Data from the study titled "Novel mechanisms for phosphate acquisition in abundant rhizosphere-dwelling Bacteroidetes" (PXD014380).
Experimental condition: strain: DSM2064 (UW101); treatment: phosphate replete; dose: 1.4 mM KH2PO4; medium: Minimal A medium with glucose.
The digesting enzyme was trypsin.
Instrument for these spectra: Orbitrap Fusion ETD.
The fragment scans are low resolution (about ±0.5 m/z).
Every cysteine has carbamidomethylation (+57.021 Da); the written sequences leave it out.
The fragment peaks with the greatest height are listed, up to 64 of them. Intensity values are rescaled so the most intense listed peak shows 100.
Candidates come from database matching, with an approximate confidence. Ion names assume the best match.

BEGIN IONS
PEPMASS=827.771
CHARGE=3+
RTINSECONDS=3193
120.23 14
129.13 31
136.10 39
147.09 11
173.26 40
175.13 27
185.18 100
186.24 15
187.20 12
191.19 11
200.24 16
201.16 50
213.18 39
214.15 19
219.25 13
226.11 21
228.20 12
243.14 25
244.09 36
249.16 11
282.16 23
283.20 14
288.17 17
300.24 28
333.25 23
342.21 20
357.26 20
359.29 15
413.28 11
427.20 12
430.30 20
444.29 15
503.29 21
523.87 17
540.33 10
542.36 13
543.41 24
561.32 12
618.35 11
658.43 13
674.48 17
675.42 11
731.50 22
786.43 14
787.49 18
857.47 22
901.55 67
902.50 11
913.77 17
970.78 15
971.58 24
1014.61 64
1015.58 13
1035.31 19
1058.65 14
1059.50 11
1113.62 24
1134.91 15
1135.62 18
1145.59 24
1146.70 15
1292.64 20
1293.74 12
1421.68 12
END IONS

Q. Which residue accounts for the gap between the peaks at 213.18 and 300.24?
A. They sit 87.06 apart, and that matches serine (S) (residue mass 87.03).

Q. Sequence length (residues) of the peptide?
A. 22 residues in total.

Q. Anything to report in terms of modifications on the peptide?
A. None to report.

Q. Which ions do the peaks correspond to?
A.
175.13  y1 +R
288.17  y2 +I
359.29  y3 +A
430.30  y4 +A
543.41  y5 +I
658.43  y6 +D
786.43  y7 +Q
971.58  y9 +GK
1058.65  y10 +S
1292.64  y12 +FS
1421.68  y13 +E
913.77  y16++ +IYQ
970.78  y17++ +N
1035.31  y18++ +E
213.18  b2 +VI
300.24  b3 +S
413.28  b4 +L
542.36  b5 +E
342.21  y3-NH3
282.16  b3-H2O
185.18  a2
120.23  imm F
136.10  imm Y
1059.50  y10 M+1
1293.74  y12 M+1

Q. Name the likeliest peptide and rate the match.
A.
- VISLENIYQEFSSGKQDIAAIR, probability 0.99